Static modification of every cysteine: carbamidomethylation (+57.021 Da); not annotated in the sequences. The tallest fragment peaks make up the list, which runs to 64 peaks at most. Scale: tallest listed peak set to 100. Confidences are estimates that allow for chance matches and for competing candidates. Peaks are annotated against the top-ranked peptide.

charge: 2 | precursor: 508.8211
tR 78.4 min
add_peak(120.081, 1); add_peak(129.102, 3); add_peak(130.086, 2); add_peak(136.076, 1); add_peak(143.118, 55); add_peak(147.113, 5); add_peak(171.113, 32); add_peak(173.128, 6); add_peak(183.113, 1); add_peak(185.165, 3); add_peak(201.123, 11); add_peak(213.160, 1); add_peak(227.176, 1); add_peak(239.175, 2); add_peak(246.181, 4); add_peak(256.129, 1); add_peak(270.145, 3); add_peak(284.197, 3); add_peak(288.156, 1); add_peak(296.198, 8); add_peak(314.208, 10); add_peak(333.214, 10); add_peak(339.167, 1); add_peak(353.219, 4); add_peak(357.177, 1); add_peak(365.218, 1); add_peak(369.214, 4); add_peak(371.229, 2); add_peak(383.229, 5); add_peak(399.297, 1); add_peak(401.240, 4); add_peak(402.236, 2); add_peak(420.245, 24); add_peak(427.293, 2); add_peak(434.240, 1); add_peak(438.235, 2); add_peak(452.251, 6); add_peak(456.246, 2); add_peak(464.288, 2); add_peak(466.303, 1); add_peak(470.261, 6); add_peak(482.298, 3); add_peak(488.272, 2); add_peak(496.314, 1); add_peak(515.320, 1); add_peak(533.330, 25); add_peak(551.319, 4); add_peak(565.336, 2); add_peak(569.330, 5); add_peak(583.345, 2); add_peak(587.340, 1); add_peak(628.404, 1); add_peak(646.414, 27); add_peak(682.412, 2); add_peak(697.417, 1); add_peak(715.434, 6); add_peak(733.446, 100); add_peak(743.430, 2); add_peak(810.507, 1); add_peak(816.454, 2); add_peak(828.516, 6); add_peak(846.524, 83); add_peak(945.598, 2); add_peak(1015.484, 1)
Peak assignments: {"y1": 147.11, "y2": 246.18, "y3": 333.21, "y4": 420.25, "y5": 533.33, "y6": 646.41, "y7": 733.45, "y8": 846.52, "y9": 945.60, "b2": 171.11, "b3": 284.20, "b4": 371.23, "y1-H2O": 129.10, "y1-NH3": 130.09, "y4-H2O": 402.24, "y5-H2O": 515.32, "y6-H2O": 628.40, "y7-H2O": 715.43, "y8-H2O": 828.52, "b4-H2O": 353.22, "b5-H2O": 466.30, "a2": 143.12, "internal IS-CO": 173.13, "internal IS-H2O": 183.11, "internal VI-CO": 185.17, "internal IS": 201.12, "internal VI": 213.16, "internal LL": 227.18, "internal LSS-H2O": 270.15, "internal LSS": 288.16, "internal ISL-H2O": 296.20, "internal ISL": 314.21, "internal SLLS": 401.24, "internal ISLL": 427.29}
Likeliest peptide: AVISLLSSVK
Reliability: near certain
Molecular formula: C46H85N11O14; Theoretical neutral mass: 1015.6277 Da; Explained intensity: 87%; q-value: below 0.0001

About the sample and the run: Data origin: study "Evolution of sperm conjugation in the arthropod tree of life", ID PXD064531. Conditions of this sample: organism: Cuerna striata; material: spermatostyles (pooled from several males); extract: SDS-PAGE gel slice, in-gel tryptic digest; fraction: gel slice 2. Enzyme used for proteolysis: trypsin. Instrument: Orbitrap Fusion Lumos.